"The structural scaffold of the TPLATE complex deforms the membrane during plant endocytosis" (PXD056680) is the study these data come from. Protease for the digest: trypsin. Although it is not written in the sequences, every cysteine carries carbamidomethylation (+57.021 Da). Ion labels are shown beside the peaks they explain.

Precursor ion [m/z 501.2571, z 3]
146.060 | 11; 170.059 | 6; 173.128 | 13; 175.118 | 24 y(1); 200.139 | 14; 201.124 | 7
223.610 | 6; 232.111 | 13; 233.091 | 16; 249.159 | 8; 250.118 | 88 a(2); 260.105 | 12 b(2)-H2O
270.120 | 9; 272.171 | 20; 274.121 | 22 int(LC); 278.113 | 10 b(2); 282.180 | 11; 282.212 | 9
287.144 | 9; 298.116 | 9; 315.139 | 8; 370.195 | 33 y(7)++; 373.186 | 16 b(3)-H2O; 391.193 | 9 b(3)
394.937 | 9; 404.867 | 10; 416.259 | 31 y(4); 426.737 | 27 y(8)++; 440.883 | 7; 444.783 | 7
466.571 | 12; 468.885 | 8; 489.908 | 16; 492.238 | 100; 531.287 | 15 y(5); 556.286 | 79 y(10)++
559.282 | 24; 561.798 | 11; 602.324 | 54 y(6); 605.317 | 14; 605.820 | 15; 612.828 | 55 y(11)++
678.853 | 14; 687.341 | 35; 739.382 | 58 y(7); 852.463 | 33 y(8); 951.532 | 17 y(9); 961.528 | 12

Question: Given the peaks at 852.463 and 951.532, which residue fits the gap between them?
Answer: Observed 99.069, residue mass 99.068, matched to valine (V).

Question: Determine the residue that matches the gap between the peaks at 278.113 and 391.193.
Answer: The gap amounts to 113.080; the matching residue is leucine or isoleucine (L/I) at residue mass 113.084.

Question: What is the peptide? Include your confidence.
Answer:
- NYLCVLHADGALR	almost certain, 99%

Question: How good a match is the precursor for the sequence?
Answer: A theoretical m/z of 501.2575 puts the error at -0.8 ppm.

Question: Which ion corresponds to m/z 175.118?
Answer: The signal at m/z 175.118 is annotated y(1): the last residue (R), charge 1+.

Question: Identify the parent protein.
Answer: Nuclear pore complex protein NUP160 (NUP160, Q9C811), residues 240 to 252 (not unique: other genes encoding it, 5).

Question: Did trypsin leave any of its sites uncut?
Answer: No missed sites.